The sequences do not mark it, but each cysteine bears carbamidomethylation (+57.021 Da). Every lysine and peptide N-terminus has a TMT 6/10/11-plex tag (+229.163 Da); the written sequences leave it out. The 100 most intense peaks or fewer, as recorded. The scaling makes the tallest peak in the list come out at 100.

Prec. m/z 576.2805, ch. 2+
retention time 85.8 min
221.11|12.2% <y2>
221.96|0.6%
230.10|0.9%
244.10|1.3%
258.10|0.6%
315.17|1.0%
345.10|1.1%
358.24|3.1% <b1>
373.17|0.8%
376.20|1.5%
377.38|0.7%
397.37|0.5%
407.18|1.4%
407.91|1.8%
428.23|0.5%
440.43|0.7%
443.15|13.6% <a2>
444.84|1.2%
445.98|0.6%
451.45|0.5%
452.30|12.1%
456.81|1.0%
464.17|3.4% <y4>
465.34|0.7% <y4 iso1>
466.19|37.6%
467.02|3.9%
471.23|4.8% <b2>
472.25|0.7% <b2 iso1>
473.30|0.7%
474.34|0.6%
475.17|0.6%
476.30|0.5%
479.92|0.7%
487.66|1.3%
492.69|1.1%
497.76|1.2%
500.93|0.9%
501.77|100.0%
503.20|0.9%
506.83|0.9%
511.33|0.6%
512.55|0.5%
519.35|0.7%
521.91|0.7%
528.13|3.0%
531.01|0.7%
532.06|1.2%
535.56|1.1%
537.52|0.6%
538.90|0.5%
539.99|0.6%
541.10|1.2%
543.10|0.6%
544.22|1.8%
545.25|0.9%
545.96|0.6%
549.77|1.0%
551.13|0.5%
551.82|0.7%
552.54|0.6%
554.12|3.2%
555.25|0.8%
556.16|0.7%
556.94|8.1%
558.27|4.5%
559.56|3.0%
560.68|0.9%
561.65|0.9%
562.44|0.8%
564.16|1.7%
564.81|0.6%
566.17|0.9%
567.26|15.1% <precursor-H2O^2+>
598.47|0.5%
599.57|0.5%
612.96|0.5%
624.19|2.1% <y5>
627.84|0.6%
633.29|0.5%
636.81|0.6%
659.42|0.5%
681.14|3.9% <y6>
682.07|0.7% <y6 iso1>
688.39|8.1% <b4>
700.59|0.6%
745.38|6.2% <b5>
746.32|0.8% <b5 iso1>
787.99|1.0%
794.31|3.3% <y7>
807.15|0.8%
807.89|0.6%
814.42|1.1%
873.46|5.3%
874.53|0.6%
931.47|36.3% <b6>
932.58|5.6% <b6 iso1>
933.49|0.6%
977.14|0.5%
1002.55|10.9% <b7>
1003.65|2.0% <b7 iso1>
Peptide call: QLGCGWAM
Probability: 99%
PTMs: only the fixed ones
Chemical formula: C47[13C]4H79N12[15N]O13S2
Theoretical neutral mass: 1150.5466 Da
Explained intensity: 36%
Bonds covered: 7 of 7
From protein: Scavenger receptor cysteine-rich domain-containing protein DMBT1 (DMBT1, Q9UGM3)
Taxon: Homo sapiens
Specificity: one end was not made by the enzyme

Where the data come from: organism=Homo sapiens. Conditions of this sample: material: bronchoalveolar lavage fluid supernatant; mixed groups: active TB pretreatment and end of treatment in one TMT set; extract: albumin and IgG depleted, C18 StageTip fractionated peptides; fraction: fraction 4. Proteolysis was carried out with trypsin. Instrument and fragmentation method: Orbitrap Fusion Lumos, CID. Fragment m/z values are accurate only to about 0.5.